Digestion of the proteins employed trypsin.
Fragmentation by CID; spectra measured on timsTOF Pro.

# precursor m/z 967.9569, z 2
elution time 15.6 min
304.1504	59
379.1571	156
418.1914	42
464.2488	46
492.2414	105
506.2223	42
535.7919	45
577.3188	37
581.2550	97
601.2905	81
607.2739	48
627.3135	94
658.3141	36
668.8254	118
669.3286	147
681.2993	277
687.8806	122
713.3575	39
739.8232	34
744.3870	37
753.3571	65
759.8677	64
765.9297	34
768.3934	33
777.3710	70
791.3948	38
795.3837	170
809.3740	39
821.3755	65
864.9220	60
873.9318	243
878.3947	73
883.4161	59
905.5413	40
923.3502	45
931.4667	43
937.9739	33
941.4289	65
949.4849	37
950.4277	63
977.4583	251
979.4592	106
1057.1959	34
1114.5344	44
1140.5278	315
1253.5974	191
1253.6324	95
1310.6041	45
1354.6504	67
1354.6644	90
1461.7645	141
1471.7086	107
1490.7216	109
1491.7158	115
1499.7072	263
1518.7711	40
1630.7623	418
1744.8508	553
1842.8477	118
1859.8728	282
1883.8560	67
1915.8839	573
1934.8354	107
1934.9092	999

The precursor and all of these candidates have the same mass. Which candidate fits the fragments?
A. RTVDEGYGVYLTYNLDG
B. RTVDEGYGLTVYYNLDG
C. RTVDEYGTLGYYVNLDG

Candidate A.

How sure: confident
Fragment annotation:
y3+	304.1504
y4+	418.1914
y5+	581.2550
y7+	795.3837
y10+	1114.5344
b5+	601.2905
b6+	658.3141
b7+	821.3755
b8+	878.3947
b9+	977.4583
b10+	1140.5278
b11++	627.3135
b12+	1354.6644
b15+	1744.8508
b16+	1859.8728
y7-H2O+	777.3710
y8-NH3+	941.4289
b12-H2O++	668.8254
b12-NH3++	669.3286
b13-H2O+	1499.7072
b16-NH3+	1842.8477
precursor+	1934.9092
int(TYN)	379.1571
int(LTYN)	492.2414
int(YNLD)	506.2223